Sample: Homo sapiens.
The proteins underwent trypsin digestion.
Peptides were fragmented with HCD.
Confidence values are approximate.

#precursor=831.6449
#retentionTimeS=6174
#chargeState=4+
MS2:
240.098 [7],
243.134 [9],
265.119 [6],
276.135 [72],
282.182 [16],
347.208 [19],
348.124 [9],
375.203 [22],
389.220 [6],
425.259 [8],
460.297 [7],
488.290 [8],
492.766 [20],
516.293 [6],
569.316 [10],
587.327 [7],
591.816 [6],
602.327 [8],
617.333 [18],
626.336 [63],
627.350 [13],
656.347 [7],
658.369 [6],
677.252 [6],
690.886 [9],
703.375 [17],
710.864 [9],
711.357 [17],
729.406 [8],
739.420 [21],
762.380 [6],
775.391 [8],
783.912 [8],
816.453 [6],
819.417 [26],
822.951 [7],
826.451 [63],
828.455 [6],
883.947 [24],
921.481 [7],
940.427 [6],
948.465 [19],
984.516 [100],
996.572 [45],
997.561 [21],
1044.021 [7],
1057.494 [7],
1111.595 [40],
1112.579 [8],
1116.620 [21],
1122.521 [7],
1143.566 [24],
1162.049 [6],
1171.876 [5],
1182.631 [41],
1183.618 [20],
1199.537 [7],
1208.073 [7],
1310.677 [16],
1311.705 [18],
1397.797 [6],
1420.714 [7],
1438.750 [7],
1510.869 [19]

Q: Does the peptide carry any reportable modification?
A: Yes. To be listed: oxidation on M12.

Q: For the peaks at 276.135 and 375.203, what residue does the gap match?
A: The peaks are 99.068 apart, matching valine (V) with residue mass 99.068.

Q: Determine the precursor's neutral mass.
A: Taking the proton mass 1.00728 off the m/z and then multiplying by 4 gives 3322.550 Da.

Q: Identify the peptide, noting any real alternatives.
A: GFAVLEYETAEM(+15.99)AEEAQQQADGLSLGGSHLR (confidence 0.99)

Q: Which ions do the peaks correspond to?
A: int LE at 243.134 | b_3 at 276.135 | a_4 at 347.208 | int AEM(+15.99) at 348.124 | b_4 at 375.203 | y_3 at 425.259 | b_5 at 488.290 | y_5 at 569.316 | y_12 2+ at 591.816 | b_6 at 617.333 | y_6 at 626.336 | y_14-H2O 2+ at 710.864 | y_14-NH3 2+ at 711.357 | y_7 at 739.420 | b_7-H2O at 762.380 | y_15-NH3 2+ at 775.391 | y_15 2+ at 783.912 | y_16 2+ at 819.417 | y_8 at 826.451 | y_17 2+ at 883.947 | y_18 2+ at 948.465 | y_10 at 996.572 | y_20 2+ at 1057.494 | y_11 at 1111.595 | y_12 at 1182.631 | y_23-NH3 2+ at 1199.537 | y_23 2+ at 1208.073 | y_13 at 1310.677 | y_14-H2O at 1420.714 | y_14 at 1438.750

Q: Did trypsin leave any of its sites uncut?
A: None.